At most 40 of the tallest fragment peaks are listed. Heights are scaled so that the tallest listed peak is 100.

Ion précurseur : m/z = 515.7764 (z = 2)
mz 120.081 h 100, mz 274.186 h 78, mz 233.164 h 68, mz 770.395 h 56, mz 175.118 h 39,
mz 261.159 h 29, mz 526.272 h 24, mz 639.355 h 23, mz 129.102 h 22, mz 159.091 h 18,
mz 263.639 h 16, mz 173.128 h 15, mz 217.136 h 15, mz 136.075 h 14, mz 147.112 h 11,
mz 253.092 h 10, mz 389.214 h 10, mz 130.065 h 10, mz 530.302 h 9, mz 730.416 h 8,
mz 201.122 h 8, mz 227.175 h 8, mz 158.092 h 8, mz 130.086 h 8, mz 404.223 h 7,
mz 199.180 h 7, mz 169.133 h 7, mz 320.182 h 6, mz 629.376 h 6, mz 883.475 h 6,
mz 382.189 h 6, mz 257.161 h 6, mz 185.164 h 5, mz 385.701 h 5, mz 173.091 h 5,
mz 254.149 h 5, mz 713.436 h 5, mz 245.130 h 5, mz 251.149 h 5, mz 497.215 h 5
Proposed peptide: FIMLHDVR
Reliability: 0.99
Molecular formula: C47H75N13O11S
Calculated monoisotopic mass: 1029.5430 Da
Precursor mass error: -4.6 ppm
Explained intensity: 74%
Bond coverage: 7 of 7
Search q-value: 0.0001
From protein: Trafficking protein particle complex subunit 2 (Trappc2, Q9CQP2)
Location: 83-90
Neutral mass: 1029.538 Da
Marked peaks: 120.081 -> imm. F | 158.092 -> y(1)-NH3 | 175.118 -> y(1) | 217.136 -> int IM-CO | 233.164 -> a(2) | 245.130 -> int IM | 251.149 -> int LH | 253.092 -> int HD | 257.161 -> y(2)-NH3 | 261.159 -> b(2) | 263.639 -> y(4)^2 | 274.186 -> y(2) | 320.182 -> y(5)^2 | 382.189 -> int MLH | 385.701 -> y(6)^2 | 389.214 -> y(3) | 497.215 -> int MLHD | 526.272 -> y(4) | 639.355 -> y(5) | 770.395 -> y(6) | 883.475 -> y(7)

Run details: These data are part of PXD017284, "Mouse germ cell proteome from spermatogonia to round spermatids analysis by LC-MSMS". The sample is from Mus musculus. Recorded for this sample: material: male germ cells; fraction: fraction 5. Digestion enzyme: trypsin. The measurements used Q Exactive HF as the mass spectrometer and HCD for fragmentation.